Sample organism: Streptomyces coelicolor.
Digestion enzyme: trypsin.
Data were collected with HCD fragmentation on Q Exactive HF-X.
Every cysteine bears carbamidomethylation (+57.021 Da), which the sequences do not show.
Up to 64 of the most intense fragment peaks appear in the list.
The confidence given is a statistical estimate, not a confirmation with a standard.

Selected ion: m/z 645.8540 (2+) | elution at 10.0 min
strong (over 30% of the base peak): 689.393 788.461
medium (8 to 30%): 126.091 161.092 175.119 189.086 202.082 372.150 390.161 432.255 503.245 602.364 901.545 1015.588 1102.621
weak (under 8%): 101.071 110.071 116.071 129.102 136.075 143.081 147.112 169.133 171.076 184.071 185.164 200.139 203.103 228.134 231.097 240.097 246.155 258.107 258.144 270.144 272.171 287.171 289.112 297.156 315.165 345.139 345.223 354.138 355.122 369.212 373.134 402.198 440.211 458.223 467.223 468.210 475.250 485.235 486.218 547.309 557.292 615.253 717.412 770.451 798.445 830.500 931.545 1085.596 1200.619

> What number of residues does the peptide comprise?
Peptide length = 12 residues.

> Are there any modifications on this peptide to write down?
Yes, as follows: acetylation on K8.

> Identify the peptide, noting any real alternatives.
- TSSNIVSK[+42.0106]SVAR (very strong)

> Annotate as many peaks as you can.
{"126.091": "imm(K(ac)-NH3)", "161.092": "a2", "171.076": "b2-H2O", "175.119": "y1", "184.071": "internal-SN-H2O", "189.086": "b2", "200.139": "internal-NI-CO", "202.082": "internal-SN", "228.134": "internal-NI", "246.155": "y2", "258.107": "b3-H2O", "258.144": "internal-SK[+42.0106]", "289.112": "internal-SSN", "297.156": "internal-SNI-H2O", "315.165": "internal-SNI", "345.223": "y3", "372.150": "b4-H2O", "373.134": "b4-NH3", "390.161": "b4", "402.198": "internal-SSNI", "432.255": "y4", "475.250": "a5", "485.235": "b5-H2O", "486.218": "b5-NH3", "503.245": "b5", "602.364": "y5", "689.393": "y6", "770.451": "y7-H2O", "788.461": "y7", "901.545": "y8", "1015.588": "y9", "1085.596": "y10-NH3", "1102.621": "y10"}

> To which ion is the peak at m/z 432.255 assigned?
Identity of m/z 432.255: y4 - the last 4 residues (SVAR), charge 1+.

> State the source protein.
Fe-S cluster assembly protein SufB (SCO1925, Q9XAD1), residues 346 to 357.

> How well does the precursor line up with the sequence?
With a calculated m/z of 645.8542, the error comes to -0.4 ppm.